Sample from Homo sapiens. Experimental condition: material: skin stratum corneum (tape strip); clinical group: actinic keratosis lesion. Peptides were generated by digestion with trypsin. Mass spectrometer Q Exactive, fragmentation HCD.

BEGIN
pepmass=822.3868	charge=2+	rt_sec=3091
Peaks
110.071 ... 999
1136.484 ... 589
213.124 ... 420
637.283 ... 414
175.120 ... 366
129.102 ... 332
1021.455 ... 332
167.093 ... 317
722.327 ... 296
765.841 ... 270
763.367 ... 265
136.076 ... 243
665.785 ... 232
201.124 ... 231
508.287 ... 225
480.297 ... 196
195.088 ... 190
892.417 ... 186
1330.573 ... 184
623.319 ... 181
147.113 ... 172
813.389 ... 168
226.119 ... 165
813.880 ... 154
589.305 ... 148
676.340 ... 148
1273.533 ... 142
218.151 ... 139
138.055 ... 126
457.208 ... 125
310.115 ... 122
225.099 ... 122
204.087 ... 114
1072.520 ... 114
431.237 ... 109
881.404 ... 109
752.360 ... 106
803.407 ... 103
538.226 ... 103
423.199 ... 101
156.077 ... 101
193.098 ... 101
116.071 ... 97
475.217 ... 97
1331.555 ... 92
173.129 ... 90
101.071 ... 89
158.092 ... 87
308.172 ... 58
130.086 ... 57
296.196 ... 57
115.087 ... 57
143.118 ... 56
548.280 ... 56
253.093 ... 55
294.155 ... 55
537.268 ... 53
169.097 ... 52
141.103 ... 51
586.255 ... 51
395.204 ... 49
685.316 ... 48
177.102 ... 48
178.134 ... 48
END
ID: ISLGHDEESSGTGAQR (confidence 0.99)
Modifications: none | Formula: C65H106N22O28 | Share of listed intensity explained: 69% | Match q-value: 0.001 | From protein: N-fatty-acyl-amino acid synthase/hydrolase PM20D1 (PM20D1, Q6GTS8) | Observed mass: 1642.759 Da | Stretches of unproven order: G11-T12, G13-Q15
Fragment annotation: immonium Q 101.071 | immonium H 110.071 | y1-NH3 158.092 | internal-GH-CO 167.093 | a2 173.129 | y1 175.120 | internal-GH 195.088 | b2 201.124 | internal-HD-CO 225.099 | internal-HD 253.093 | b3-H2O 296.196 | internal-LGH 308.172 | internal-GHD 310.115 | internal-SLGH 395.204 | internal-LGHD 423.199 | y4 431.237 | a5 480.297 | b5 508.287 | y6 589.305 | b6 623.319 | y12²⁺ 637.283 | y13²⁺ 665.785 | y7 676.340 | y14²⁺ 722.327 | b7 752.360 | y8 763.367 | y15²⁺ 765.841 | precursor-H2O²⁺ 813.389 | precursor-NH3²⁺ 813.880 | b8 881.404 | y9 892.417 | y10 1021.455 | y11 1136.484 | y12 1273.533 | y13 1330.573